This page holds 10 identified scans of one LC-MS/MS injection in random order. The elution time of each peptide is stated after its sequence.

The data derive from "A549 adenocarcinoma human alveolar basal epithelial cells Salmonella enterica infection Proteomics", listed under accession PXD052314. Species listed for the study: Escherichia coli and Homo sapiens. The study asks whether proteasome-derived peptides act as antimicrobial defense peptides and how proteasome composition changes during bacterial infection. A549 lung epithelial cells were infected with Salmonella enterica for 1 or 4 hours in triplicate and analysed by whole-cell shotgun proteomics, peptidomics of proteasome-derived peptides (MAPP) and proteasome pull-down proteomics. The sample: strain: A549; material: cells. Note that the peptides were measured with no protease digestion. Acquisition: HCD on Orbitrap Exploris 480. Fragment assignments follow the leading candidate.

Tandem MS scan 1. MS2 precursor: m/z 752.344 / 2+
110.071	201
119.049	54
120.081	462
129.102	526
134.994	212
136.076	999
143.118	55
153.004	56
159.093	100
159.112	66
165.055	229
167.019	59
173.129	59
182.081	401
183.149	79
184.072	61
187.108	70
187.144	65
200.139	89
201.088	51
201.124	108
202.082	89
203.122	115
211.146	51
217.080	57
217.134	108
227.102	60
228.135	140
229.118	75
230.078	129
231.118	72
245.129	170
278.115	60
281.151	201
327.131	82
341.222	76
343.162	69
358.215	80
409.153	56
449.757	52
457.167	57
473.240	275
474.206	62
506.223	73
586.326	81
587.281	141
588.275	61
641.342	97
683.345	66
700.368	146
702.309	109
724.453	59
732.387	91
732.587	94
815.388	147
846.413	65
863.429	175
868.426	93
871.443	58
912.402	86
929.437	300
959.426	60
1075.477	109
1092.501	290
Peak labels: 120.081 immonium F, 136.076 immonium Y, 182.081 y_1, 200.139 internal LN-CO, 201.124 internal ID-CO, 202.082 a_2, 203.122 internal MV-CO, 217.134 internal PF-CO, 228.135 internal LN, 229.118 internal ID, 230.078 b_2, 231.118 internal MV, 245.129 internal PF, 278.115 internal NY, 281.151 y_2, 327.131 b_3, 343.162 internal DLN, 358.215 internal PFI, 409.153 internal NYM, 457.167 b_4-NH3, 473.240 internal DPFI, 506.223 internal DLNY, 586.326 internal PFIDL, 587.281 b_5, 700.368 internal PFIDLN, 702.309 b_6, 815.388 b_7, 912.402 b_8-NH3, 929.437 b_8, 1075.477 b_9-NH3, 1092.501 b_9
Possible peptides:
1. NDPFIDLNYMVY, confident, 99%
Recorded at 93.5 min

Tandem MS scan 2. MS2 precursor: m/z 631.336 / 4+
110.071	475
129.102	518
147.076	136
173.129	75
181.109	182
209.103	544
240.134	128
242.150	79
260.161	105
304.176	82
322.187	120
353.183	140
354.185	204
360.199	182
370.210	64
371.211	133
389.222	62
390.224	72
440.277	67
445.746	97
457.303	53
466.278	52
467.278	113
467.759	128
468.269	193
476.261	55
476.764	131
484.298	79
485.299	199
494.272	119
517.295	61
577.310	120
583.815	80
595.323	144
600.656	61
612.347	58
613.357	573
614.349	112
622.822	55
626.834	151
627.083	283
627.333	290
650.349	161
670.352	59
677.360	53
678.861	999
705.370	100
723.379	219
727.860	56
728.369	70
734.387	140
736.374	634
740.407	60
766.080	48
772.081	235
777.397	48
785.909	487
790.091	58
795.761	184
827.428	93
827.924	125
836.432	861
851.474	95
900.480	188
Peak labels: 110.071 immonium H, 147.076 y_2, 181.109 a_2, 209.103 b_2, 304.176 b_3-H2O, 322.187 b_3, 360.199 y_4, 370.210 internal PSGK, 466.278 a_5, 467.759 b_9-H2O²⁺, 476.261 b_5-H2O, 476.764 b_9²⁺, 494.272 b_5, 517.295 b_10-H2O²⁺, 577.310 b_6-H2O, 583.815 b_11²⁺, 595.323 b_6, 600.656 y_17³⁺, 626.834 p-H2O⁴⁺, 627.083 p-NH3⁴⁺, 627.333 p-NH3⁴⁺ M+1, 650.349 y_12²⁺, 670.352 y_13-NH3²⁺, 678.861 y_13²⁺, 705.370 b_7-H2O, 723.379 b_7, 727.860 y_14-NH3²⁺, 734.387 y_21³⁺, 736.374 y_14²⁺, 772.081 y_22³⁺, 777.397 y_15-NH3²⁺, 785.909 y_15²⁺, 795.761 y_23³⁺, 827.428 y_16-H2O²⁺, 827.924 y_16-NH3²⁺, 836.432 y_16²⁺, 851.474 b_8, 900.480 y_17²⁺
Possible peptides:
1. HAITATQKTVDGPSGKLWRDGRGA, confident, 99%
Recorded at 32.0 min

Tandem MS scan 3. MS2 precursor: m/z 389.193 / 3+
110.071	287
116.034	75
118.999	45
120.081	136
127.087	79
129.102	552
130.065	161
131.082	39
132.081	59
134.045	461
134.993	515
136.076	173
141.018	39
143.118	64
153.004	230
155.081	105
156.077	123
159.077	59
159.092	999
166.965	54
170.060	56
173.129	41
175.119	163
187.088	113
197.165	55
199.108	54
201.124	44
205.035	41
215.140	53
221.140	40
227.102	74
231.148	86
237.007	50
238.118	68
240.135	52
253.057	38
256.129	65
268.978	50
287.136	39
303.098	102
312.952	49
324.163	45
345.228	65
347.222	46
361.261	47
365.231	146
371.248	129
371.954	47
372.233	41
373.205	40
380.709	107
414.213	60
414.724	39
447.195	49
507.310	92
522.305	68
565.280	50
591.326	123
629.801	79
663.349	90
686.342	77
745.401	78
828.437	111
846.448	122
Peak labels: 110.071 immonium H, 116.034 y_1-H2O, 134.045 y_1, 159.092 immonium W, 238.118 internal PGT-H2O, 256.129 internal PGT, 347.222 b_3-H2O, 365.231 b_3, 373.205 b_7²⁺, 414.724 b_8-H2O²⁺, 591.326 b_5, 745.401 b_7, 828.437 b_8-H2O, 846.448 b_8
Possible peptides:
1. KVHPEPGTWD, confident, 99%
Recorded at 27.4 min

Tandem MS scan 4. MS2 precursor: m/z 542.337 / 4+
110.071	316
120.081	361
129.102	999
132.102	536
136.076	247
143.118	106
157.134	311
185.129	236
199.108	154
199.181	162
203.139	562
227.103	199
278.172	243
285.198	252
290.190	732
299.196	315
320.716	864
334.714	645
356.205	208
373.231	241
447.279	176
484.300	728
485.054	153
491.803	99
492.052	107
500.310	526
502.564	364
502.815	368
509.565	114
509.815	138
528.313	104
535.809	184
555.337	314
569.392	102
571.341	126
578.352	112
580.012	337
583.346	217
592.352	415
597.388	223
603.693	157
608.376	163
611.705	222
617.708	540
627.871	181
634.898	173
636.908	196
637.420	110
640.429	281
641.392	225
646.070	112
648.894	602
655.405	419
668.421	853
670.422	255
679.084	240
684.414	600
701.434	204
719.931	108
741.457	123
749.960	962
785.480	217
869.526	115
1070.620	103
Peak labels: 120.081 immonium F, 132.102 y_1, 185.129 y_2-H2O, 199.108 internal PE-CO, 203.139 y_2, 227.103 internal PE, 290.190 b_6-H2O²⁺, 299.196 b_6²⁺, 334.714 b_7²⁺, 356.205 b_4, 484.300 b_5, 500.310 y_13³⁺, 569.392 a_6, 580.012 b_16³⁺, 597.388 b_6, 617.708 b_17³⁺, 636.908 y_11²⁺, 640.429 a_7, 655.405 b_18³⁺, 668.421 b_7, 679.084 b_19³⁺, 701.434 y_12²⁺, 749.960 y_13²⁺, 785.480 y_14²⁺
Possible peptides:
1. GRAAKLAPEFAKRNVKLIAL, confident, 99%
Recorded at 50.1 min

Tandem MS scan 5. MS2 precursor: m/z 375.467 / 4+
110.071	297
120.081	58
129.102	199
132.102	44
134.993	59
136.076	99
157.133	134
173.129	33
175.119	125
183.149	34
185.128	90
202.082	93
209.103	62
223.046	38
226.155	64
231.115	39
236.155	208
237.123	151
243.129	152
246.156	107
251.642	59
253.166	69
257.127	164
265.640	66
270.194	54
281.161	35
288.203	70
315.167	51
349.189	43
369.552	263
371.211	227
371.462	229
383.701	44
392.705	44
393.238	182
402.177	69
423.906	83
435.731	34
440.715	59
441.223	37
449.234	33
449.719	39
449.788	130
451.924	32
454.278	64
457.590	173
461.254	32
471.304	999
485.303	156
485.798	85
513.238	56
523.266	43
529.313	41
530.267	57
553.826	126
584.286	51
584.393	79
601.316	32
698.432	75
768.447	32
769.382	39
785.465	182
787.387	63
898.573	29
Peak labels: 110.071 immonium H, 136.076 immonium Y, 157.133 internal AL-CO, 175.119 y_1, 185.128 internal AL, 202.082 internal SN, 209.103 internal HA, 226.155 internal PK, 236.155 y_4²⁺, 246.156 y_2, 257.127 b_4-NH3²⁺, 265.640 b_4²⁺, 315.167 internal LSN, 349.189 b_6-NH3²⁺, 369.552 y_10³⁺, 371.211 p-NH3⁴⁺, 371.462 p-NH3⁴⁺ M+1, 392.705 b_7-NH3²⁺, 393.238 y_7²⁺, 402.177 internal TYH, 423.906 y_11³⁺, 449.234 b_8-H2O²⁺, 449.719 b_8-NH3²⁺, 454.278 y_4-NH3, 457.590 y_12³⁺, 471.304 y_4, 530.267 b_4, 553.826 y_10²⁺, 584.286 b_5-NH3, 584.393 y_5, 601.316 b_5, 698.432 y_6, 785.465 y_7
Possible peptides:
1. KTYHALSNLPKAR, confident, 99%
Recorded at 23.8 min

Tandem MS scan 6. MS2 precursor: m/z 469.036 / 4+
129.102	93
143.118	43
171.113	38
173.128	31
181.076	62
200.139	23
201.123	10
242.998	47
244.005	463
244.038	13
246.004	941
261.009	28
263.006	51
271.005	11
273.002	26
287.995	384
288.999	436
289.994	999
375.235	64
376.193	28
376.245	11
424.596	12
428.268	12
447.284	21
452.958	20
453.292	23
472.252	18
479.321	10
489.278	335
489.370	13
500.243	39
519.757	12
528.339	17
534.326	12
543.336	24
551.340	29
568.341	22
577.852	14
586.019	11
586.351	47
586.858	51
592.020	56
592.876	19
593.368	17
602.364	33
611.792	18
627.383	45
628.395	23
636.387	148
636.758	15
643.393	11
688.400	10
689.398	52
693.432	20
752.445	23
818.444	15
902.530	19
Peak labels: 143.118 a_2, 171.113 b_2, 375.235 y_3, 424.596 b_12³⁺, 472.252 y_4-NH3, 489.278 y_4, 568.341 y_15³⁺, 592.020 y_16³⁺, 592.876 b_11²⁺, 602.364 y_5, 627.383 b_12-H2O²⁺, 636.387 b_12²⁺, 688.400 y_12²⁺, 689.398 y_6, 752.445 y_13²⁺, 818.444 y_7
Possible peptides:
1. VAAKKTKKSLESINSRL, confident, 99%
Recorded at 23.1 min

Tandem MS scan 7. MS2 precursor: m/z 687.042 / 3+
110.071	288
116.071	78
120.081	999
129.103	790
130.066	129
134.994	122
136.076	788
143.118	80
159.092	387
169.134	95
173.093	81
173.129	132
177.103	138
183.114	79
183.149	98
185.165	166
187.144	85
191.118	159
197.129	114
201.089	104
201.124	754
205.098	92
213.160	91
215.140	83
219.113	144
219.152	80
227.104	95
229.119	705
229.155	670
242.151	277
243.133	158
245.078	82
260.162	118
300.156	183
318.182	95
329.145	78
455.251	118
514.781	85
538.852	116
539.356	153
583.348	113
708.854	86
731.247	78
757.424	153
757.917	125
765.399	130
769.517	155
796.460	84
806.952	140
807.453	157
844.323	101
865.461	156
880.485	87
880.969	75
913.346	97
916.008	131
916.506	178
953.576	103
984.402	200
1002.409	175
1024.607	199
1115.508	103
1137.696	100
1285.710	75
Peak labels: 120.081 immonium F, 201.124 a_2, 229.119 b_2, 229.155 y_2, 300.156 b_3, 318.182 internal AFV, 329.145 internal VND, 455.251 y_4, 583.348 y_5, 757.424 y_13²⁺, 806.952 y_14²⁺, 807.453 y_14²⁺ M+1, 880.485 y_15²⁺, 916.008 y_16²⁺, 916.506 y_16²⁺ M+1, 953.576 y_8, 1024.607 y_9, 1137.696 y_10
Possible peptides:
1. VEAFVNDFLAEKLKPEPI, confident, 99%
Recorded at 80.4 min

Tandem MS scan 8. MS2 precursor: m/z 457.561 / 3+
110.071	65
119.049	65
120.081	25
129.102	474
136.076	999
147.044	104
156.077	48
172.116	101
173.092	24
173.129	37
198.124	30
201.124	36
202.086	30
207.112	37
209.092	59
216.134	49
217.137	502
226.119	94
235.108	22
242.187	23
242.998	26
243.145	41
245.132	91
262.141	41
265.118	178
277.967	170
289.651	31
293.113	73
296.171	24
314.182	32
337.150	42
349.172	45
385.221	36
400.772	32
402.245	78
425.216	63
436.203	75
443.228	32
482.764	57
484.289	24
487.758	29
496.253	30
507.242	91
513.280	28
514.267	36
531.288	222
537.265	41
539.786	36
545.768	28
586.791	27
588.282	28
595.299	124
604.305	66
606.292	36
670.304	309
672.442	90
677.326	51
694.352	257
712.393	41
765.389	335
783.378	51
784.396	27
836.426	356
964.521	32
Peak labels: 136.076 immonium Y, 207.112 internal AY-CO, 235.108 internal AY, 243.145 internal NK, 265.118 a_2, 293.113 b_2, 314.182 internal NKA, 385.221 y_3-NH3, 402.245 y_3, 482.764 y_8²⁺, 513.280 y_4-H2O, 514.267 y_4-NH3, 531.288 y_4, 539.786 y_9²⁺, 588.282 b_5-H2O, 595.299 y_10-H2O²⁺, 604.305 y_10²⁺, 606.292 b_5, 677.326 b_6, 694.352 y_5, 765.389 y_6, 836.426 y_7, 964.521 y_8
Possible peptides:
1. YENKAAYERQV, confident, 99%
Probable second peptide in the scan: MIYASSKD, 2+, precursor 457.72. Ions: 245.132 b_2, 262.141 y_2, 349.172 y_3, 436.203 y_4, 507.242 y_5, 670.304 y_6
Recorded at 22.0 min

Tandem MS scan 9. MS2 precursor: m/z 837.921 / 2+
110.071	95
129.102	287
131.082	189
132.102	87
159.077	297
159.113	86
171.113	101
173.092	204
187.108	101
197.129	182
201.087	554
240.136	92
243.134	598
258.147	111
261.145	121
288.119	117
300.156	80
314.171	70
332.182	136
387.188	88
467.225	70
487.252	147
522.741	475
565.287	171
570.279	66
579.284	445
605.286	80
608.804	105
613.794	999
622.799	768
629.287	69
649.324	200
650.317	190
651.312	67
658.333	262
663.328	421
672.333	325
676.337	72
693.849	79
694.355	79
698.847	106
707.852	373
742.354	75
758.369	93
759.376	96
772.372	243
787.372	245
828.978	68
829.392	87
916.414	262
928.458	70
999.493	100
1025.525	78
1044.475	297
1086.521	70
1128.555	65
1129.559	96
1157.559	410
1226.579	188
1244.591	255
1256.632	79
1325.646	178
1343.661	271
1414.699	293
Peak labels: 110.071 immonium H, 131.082 a_2, 132.102 y_1, 159.077 b_2, 159.113 internal SV-CO, 171.113 internal VA, 173.092 internal AE-CO, 187.108 internal SV, 201.087 internal AE, 240.136 internal EK-H2O, 243.134 y_2-H2O, 258.147 internal EK, 261.145 y_2, 288.119 b_3, 300.156 internal VAE, 314.171 y_3-H2O, 332.182 y_3, 387.188 internal SVAE, 487.252 b_5, 522.741 b_9²⁺, 570.279 b_10-H2O²⁺, 579.284 b_10²⁺, 613.794 b_11-H2O²⁺, 622.799 b_11²⁺, 650.317 b_6, 663.328 b_12-H2O²⁺, 672.333 b_12²⁺, 698.847 b_13-H2O²⁺, 707.852 b_13²⁺, 759.376 a_7, 772.372 b_14²⁺, 787.372 b_7, 916.414 b_8, 1025.525 y_9, 1044.475 b_9, 1129.559 a_10, 1157.559 b_10, 1226.579 b_11-H2O, 1244.591 b_11, 1325.646 b_12-H2O, 1343.661 b_12, 1414.699 b_13
Possible peptides:
1. SAEKAYHEQLSVAEI, confident, 99%
Recorded at 46.7 min

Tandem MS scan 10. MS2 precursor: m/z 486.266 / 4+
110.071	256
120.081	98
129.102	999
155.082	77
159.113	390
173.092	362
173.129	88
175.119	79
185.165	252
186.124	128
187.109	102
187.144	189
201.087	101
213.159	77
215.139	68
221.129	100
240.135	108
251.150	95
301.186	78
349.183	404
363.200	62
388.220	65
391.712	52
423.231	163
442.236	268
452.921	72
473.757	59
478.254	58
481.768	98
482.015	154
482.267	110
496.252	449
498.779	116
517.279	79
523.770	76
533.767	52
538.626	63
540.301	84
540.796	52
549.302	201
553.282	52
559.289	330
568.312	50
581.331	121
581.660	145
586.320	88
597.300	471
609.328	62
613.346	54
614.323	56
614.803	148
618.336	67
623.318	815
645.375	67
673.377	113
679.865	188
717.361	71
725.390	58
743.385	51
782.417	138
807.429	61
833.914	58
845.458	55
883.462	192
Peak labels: 120.081 immonium F, 173.092 a_2, 175.119 y_1, 186.124 internal GK, 187.144 internal TI-CO, 201.087 b_2, 215.139 internal TI, 301.186 a_3, 349.183 y_3, 363.200 y_6²⁺, 388.220 internal TGKT, 391.712 y_7²⁺, 423.231 b_7²⁺, 442.236 y_8²⁺, 452.921 y_12³⁺, 473.757 b_8²⁺, 481.768 p-H2O⁴⁺, 482.015 p-NH3⁴⁺, 482.267 p-NH3⁴⁺ M+1, 496.252 y_4, 498.779 y_9²⁺, 517.279 internal KKEM, 538.626 y_14³⁺, 540.301 y_10-H2O²⁺, 540.796 y_10-NH3²⁺, 549.302 y_10²⁺, 568.312 b_5-H2O, 581.331 y_15³⁺, 586.320 b_5, 597.300 y_5, 609.328 b_11²⁺, 613.346 y_11²⁺, 673.377 b_12²⁺, 717.361 b_6, 725.390 y_6, 743.385 y_13²⁺, 782.417 y_7, 807.429 y_14²⁺, 845.458 b_7, 883.462 y_8
Possible peptides:
1. AEKKEMKTITGKTFSSR, confident, 99%
Recorded at 19.9 min